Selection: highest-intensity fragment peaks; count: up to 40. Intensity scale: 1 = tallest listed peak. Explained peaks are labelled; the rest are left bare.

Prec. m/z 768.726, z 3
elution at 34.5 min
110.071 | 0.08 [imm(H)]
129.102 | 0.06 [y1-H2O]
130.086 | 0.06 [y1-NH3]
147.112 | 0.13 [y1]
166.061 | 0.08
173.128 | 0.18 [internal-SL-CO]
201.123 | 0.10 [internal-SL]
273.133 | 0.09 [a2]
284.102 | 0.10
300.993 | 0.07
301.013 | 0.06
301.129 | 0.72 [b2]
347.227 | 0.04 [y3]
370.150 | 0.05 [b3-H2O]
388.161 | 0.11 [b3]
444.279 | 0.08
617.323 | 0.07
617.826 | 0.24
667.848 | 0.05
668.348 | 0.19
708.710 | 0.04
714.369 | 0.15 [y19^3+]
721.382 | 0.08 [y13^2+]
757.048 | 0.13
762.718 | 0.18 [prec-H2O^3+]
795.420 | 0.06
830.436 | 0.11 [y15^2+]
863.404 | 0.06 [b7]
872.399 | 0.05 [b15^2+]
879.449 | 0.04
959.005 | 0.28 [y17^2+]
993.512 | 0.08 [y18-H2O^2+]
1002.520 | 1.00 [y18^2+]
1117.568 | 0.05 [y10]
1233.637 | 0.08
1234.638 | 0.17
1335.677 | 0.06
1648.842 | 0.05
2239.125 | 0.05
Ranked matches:
1. YHSGK[+72.0211]AFPARPENSELTSLK (0.40)
2. something unlisted (0.60)
Measured neutral mass: 2303.156 Da

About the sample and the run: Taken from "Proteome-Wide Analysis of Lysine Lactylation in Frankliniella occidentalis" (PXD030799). Derived from Frankliniella sp. BIOUG14947-G11. Recorded for this sample: material: whole insect; extract: anti-lactyllysine immunoaffinity enrichment. Peptides were generated by digestion with trypsin. Fragmentation by HCD; spectra measured on Q Exactive HF.